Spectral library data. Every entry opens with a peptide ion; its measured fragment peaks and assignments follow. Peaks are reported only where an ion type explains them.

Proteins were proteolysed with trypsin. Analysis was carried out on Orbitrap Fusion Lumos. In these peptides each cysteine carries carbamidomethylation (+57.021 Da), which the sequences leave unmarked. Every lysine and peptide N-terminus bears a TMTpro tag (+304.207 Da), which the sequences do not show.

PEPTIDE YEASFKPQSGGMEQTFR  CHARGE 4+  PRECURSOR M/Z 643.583
-----
120.080; 271 (imm. F)
226.118; 140 (internal PQ)
305.214; 380 (cleaved tag)
313.150; 57 (internal PQS)
468.277; 138 (b1)
530.361; 55 (internal KP)
551.292; 119 (y4)
597.322; 226 (b2)
610.771; 91 (y11-NH3 2+)
619.281; 178 (y11 2+)
667.883; 999 (b6 2+)
680.333; 96 (y5)
737.380; 262 (b4-H2O)
755.388; 298 (b4)
811.371; 54 (y6)
868.397; 68 (y7)
925.417; 180 (y8)
1012.447; 492 (y9)
1123.489; 134 (y10-NH3)
1140.515; 142 (y10)
1237.553; 212 (y11)
-----
Confidence: almost certain, 99%

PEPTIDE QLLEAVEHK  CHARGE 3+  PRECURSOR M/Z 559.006
-----
110.071; 292 (imm. H)
267.109; 60 (internal EH)
294.693; 475 (y2 2+)
305.214; 132 (cleaved tag)
350.209; 310 (y3-H2O 2+)
359.215; 129 (y3 2+)
408.747; 80 (y4 2+)
433.274; 424 (b1)
444.268; 62 (y5 2+)
451.320; 999 (y1)
546.358; 720 (b2)
553.004; 63 (prec-H2O 3+)
588.379; 557 (y2)
659.440; 401 (b3)
699.411; 147 (y3-H2O)
717.422; 329 (y3)
788.484; 703 (b4)
816.490; 117 (y4)
859.519; 659 (b5)
887.528; 108 (y5)
958.589; 176 (b6)
1016.571; 69 (y6)
1087.634; 177 (b7)
-----
Confidence: almost certain, 99%

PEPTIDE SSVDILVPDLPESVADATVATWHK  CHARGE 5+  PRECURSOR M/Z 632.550
-----
185.092; 45 (internal PD-CO)
213.086; 388 (internal PD)
227.102; 95 (internal PE)
294.693; 125 (y2 2+)
296.123; 62 (internal PES-H2O)
314.134; 96 (internal PES)
326.170; 201 (internal PDL)
387.732; 55 (y3 2+)
438.257; 59 (y4 2+)
451.319; 281 (y1)
473.774; 101 (y5 2+)
479.277; 75 (b2)
523.308; 79 (y6 2+)
552.264; 49 (internal PDLPE)
573.832; 115 (y7 2+)
578.346; 92 (b3)
588.378; 366 (y2)
599.264; 47 (internal PESVAD)
605.988; 68 (y14 3+)
609.351; 92 (y8 2+)
639.296; 57 (internal PDLPES)
666.864; 163 (y9 2+)
693.373; 999 (b4)
702.382; 224 (y10 2+)
774.457; 150 (y3)
795.433; 73 (y12 2+)
806.456; 669 (b5)
875.503; 124 (y4)
908.479; 226 (y14 2+)
919.540; 341 (b6)
946.541; 161 (y5)
1018.607; 136 (b7)
-----
Confidence: almost certain, 99%

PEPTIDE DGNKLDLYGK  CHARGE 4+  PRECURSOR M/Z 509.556
-----
136.076; 302 (imm. Y)
201.123; 25 (internal LD-CO)
229.118; 42 (internal LD)
305.214; 146 (cleaved tag)
336.205; 21 (y3 2+)
420.242; 82 (b1)
451.320; 119 (y1)
477.262; 129 (b2)
503.303; 45 (b4-H2O 2+)
503.796; 45 (b4-NH3 2+)
512.307; 826 (b4 2+)
568.850; 64 (b5 2+)
591.307; 52 (b3)
626.363; 999 (b6 2+)
661.419; 48 (internal KLD)
671.404; 202 (y3)
682.905; 177 (b7 2+)
784.489; 36 (y4)
899.513; 29 (y5)
-----
Confidence: almost certain, 99%